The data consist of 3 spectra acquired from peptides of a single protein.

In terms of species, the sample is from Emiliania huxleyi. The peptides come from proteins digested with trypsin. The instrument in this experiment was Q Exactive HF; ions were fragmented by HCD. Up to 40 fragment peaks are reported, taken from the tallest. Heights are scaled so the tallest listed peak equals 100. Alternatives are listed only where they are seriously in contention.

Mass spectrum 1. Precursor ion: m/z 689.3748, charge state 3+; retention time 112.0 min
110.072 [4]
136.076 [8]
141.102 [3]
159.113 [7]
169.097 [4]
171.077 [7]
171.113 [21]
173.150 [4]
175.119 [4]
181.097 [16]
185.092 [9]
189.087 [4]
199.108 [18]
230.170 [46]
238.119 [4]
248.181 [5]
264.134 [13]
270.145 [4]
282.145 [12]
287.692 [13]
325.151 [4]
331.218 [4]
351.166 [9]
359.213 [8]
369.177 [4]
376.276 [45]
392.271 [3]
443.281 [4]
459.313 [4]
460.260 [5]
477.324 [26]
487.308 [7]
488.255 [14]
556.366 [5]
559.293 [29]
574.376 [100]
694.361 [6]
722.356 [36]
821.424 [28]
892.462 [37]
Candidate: [+229.1629]-EEAYVAPTTSVDPTK[+229.1629]
Estimated confidence: 0.99
Other candidates: nothing close
Labelled peaks: immonium Y = 136.076, int(AP-CO) = 141.102, int(AP) = 169.097, int(TS-H2O) = 171.077, int(VA) = 171.113, int(PT-H2O) = 181.097, int(TS) = 189.087, int(PT) = 199.108, cleaved tag = 230.170, int(APT) = 270.145, y3 2+ = 287.692, a1 = 331.218, b1 = 359.213, y1 = 376.276, y2-H2O = 459.313, a2 = 460.260, y2 = 477.324, b2 = 488.255, y3-H2O = 556.366, b3 = 559.293, y3 = 574.376, a4 = 694.361, b4 = 722.356, b5 = 821.424, b6 = 892.462

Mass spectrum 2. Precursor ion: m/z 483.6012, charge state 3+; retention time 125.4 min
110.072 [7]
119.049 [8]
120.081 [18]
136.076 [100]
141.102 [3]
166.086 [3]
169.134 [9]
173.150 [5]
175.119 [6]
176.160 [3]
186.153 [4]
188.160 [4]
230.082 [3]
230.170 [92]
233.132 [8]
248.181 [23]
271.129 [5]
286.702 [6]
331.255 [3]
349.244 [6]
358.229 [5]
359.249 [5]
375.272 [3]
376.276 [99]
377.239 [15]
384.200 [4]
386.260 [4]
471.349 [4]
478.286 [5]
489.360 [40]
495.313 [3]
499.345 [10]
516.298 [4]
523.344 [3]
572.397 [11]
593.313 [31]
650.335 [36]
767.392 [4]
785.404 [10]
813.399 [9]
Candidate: [+229.1629]-FTDGYM[+15.9949]IK[+229.1629]
Estimated confidence: 0.99
Other candidates: nothing close
Labelled peaks: immonium F = 120.081, immonium Y = 136.076, cleaved tag = 230.170, a1 = 349.244, y1-NH3 = 359.249, y1 = 376.276, b1 = 377.239, y2-H2O = 471.349, b2 = 478.286, y2 = 489.360, y3-CH4SO = 572.397, b3 = 593.313, b4 = 650.335, a5 = 785.404, b5 = 813.399

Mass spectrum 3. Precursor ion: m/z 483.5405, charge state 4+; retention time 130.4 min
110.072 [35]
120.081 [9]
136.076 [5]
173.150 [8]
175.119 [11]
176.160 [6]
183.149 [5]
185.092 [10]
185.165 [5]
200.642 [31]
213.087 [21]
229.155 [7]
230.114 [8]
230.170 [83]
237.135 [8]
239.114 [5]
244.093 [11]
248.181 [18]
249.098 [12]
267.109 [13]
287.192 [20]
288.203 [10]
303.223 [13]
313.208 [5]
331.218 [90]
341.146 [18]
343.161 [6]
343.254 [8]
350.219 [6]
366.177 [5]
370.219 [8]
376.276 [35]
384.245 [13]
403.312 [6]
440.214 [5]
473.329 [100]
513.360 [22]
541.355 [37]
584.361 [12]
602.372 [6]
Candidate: [+229.1629]-TPLPDQVLVHEPK[+229.1629]
Estimated confidence: 0.99
Other candidates: nothing close
Labelled peaks: immonium H = 110.072, int(PD-CO) = 185.092, int(PD) = 213.087, cleaved tag = 230.170, int(VH) = 237.135, int(HE-CO) = 239.114, int(DQ) = 244.093, int(HE-H2O) = 249.098, int(HE) = 267.109, a1 = 303.223, b1 = 331.218, int(PDQ) = 341.146, int(DQV) = 343.161, int(LVH) = 350.219, int(VHE) = 366.177, y4 2+ = 370.219, y1 = 376.276, int(PDQV) = 440.214, y2 = 473.329, a3 = 513.360, b3 = 541.355, y3-H2O = 584.361, y3 = 602.372

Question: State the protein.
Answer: 40S ribosomal protein S3 (EMIHUDRAFT_415280, R1D6R5).

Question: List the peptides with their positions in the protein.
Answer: FTDGYMIK (152-159), TPLPDQVLVHEPK (202-214), EEAYVAPTTSVDPTK (215-229).

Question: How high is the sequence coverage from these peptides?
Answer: 36 of 229 amino acid residues (16%).